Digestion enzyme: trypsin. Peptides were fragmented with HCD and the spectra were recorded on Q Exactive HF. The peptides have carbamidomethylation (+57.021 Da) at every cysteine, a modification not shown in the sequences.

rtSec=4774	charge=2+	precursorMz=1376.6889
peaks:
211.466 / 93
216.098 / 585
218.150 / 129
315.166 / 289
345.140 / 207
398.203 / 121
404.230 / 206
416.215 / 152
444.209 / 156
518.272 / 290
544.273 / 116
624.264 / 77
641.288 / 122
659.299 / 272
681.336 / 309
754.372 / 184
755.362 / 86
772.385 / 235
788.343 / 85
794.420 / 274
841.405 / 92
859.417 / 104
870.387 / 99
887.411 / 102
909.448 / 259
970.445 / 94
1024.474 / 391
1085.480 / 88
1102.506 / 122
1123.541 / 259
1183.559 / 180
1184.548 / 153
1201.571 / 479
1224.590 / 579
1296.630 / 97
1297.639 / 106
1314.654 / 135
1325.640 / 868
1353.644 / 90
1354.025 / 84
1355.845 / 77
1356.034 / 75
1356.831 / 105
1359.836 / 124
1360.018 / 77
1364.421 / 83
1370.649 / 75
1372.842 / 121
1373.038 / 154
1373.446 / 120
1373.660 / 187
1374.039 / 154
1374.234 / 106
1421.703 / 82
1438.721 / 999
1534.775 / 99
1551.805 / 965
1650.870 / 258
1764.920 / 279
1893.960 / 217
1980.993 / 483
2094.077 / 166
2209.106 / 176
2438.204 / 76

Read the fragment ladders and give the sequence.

Precursor m/z 1376.6889, charge 2+, neutral mass 2751.363 Da.

y ladder, starting at 19.018 for water plus a proton, read from the C-terminus:
y2 218.150: +199.132 = possibly A + K
y3 404.230: +186.080 = W
y4 518.272: +114.042 = N
y5 681.336: +163.064 = Y
y6 794.420: +113.084 = L/I
y7 909.448: +115.028 = D
y8 1024.474: +115.026 = D
y9 1123.541: +99.067 = V
y10 1224.590: +101.049 = T
y11 1325.640: +101.050 = T
y12 1438.721: +113.081 = L/I
y13 1551.805: +113.084 = L/I
y14 1650.870: +99.065 = V
y15 1764.920: +114.050 = N
y16 1893.960: +129.040 = E
y17 1980.993: +87.033 = S
y18 2094.077: +113.084 = L/I
y19 2209.106: +115.029 = D
y21 2438.204: +229.098 = possibly Q + T
The last y ion falls 314.17 short of MH+, which corresponds to possibly K + W

b series, N-terminal end first, starting from the mass of a proton (1.007):
b2 216.098: +215.091 = possibly N + T, or Q + S
b3 315.166: +99.068 = V
b4 416.215: +101.049 = T
b5 544.273: +128.058 = Q
b6 659.299: +115.026 = D
b7 772.385: +113.086 = L/I
b8 859.417: +87.032 = S
b10 1102.506: +243.089 = possibly D + Q, or E + N, or G + W
b11 1201.571: +99.065 = V
b12 1314.654: +113.083 = L/I

Together the steps give [215.091]VTQDLSENVLLTTVDDLYNW[199.132], with each open stretch written as its mass. Leu and Ile weigh the same, so both are written L.

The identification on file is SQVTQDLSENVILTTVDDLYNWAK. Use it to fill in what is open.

215.091: SQ, 215.091 by calculation
199.132: AK, 199.132 by calculation
Whole peptide: calculated 2751.360 Da, measured 2751.363.

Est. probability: 0.99
Fragment assignments: y2 (218.150), y3 (404.230), y4 (518.272), y5 (681.336), y6 (794.420), y7 (909.448), y8 (1024.474), y9 (1123.541), y10 (1224.590), y11 (1325.640), y12 (1438.721), y13 (1551.805), y14 (1650.870), y15 (1764.920), y16 (1893.960), y17 (1980.993), y18 (2094.077), y19 (2209.106), y21 (2438.204), b2 (216.098), b3 (315.166), b4 (416.215), b5 (544.273), b6 (659.299), b7 (772.385), b8 (859.417), b10 (1102.506), b11 (1201.571), b12 (1314.654), y12-17 (1421.703), y13-17 (1534.775), b4-18 (398.203), b6-18 (641.288), b7-18 (754.372), b7-17 (755.362), b8-18 (841.405), b9-18 (970.445), b10-17 (1085.480), b11-18 (1183.559), b11-17 (1184.548), b12-17 (1297.639), internal TQD (345.140), internal VTQD (444.209)